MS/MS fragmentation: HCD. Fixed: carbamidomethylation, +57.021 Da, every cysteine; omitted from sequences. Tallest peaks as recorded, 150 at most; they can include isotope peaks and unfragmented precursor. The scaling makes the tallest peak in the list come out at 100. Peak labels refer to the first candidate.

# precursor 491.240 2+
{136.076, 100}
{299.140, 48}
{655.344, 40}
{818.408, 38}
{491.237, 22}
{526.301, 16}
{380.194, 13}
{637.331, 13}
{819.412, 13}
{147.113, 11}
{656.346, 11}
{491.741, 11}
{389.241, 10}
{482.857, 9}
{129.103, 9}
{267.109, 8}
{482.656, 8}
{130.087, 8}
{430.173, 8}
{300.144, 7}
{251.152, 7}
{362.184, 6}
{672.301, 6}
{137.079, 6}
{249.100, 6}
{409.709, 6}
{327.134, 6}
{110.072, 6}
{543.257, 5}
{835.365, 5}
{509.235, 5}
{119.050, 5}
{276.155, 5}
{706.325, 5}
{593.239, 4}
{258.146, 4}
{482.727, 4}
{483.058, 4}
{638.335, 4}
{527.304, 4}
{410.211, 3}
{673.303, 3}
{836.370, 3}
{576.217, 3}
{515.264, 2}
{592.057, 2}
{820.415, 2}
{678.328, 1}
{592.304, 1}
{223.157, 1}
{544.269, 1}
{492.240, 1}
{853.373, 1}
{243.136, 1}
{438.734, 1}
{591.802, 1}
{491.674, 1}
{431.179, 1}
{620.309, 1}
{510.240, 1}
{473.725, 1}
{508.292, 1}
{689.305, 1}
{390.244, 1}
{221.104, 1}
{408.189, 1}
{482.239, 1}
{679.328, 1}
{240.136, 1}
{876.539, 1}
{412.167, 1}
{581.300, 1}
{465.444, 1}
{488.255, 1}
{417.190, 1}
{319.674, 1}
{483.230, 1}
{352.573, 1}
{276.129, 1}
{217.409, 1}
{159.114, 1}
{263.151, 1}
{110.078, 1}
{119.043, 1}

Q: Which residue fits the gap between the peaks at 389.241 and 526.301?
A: Measured gap 137.060 versus residue mass 137.059: a match to histidine (H).

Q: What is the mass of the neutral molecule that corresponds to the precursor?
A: A neutral mass of 980.465 Da follows from (m/z − 1.00728) × 2.

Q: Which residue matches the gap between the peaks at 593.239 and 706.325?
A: With a residue mass of 113.084, leucine or isoleucine (L/I) matches the gap of 113.086.

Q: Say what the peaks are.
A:
- 147.113: y1 +K
- 276.155: y2 +E
- 389.241: y3 +L
- 526.301: y4 +H
- 655.344: y5 +E
- 818.408: y6 +Y
- 409.709: y6 2+
- 327.134: b2 +YY
- 593.239: b4 +EH
- 706.325: b5 +L
- 835.365: b6 +E
- 129.103: y1-H2O
- 130.087: y1-NH3
- 258.146: y2-H2O
- 508.292: y4-H2O
- 637.331: y5-H2O
- 299.140: a2
- 678.328: a5
- 482.239: prec-H2O 2+
- 482.727: prec-NH3 2+
- 491.237: prec 2+
- 223.157: int HL-CO
- 243.136: int LE
- 249.100: int EH-H2O
- 251.152: int HL
- 267.109: int EH
- 362.184: int EHL-H2O
- 380.194: int EHL
- 430.173: int YEH
- 509.235: int EHLE
- 543.257: int YEHL
- 110.072: immonium H
- 136.076: immonium Y
- 137.079: immonium Y iso1
- 300.144: a2 iso1
- 390.244: y3 iso1
- 410.211: y6 2+ iso1
- 431.179: int YEH iso1
- 483.230: prec-NH3 2+ iso1
- 491.741: prec 2+ iso1
- 492.240: prec 2+ iso2
- 510.240: int EHLE iso1
- 527.304: y4 iso1
- 638.335: y5-H2O iso1
- 656.346: y5 iso1
- 679.328: a5 iso1
- 819.412: y6 iso1
- 820.415: y6 iso2
- 836.370: b6 iso1

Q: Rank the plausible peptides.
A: YYEHLEK
Estimated confidence: 0.99

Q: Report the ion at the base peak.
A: What appears at m/z 136.076 is immonium Y, namely the immonium ion of tyrosine.

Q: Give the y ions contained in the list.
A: y1, y2, y3, y4, y5 and y6.

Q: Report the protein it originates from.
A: Small subunit processome component 20 homolog (UTP20, O75691), residues 759 to 765.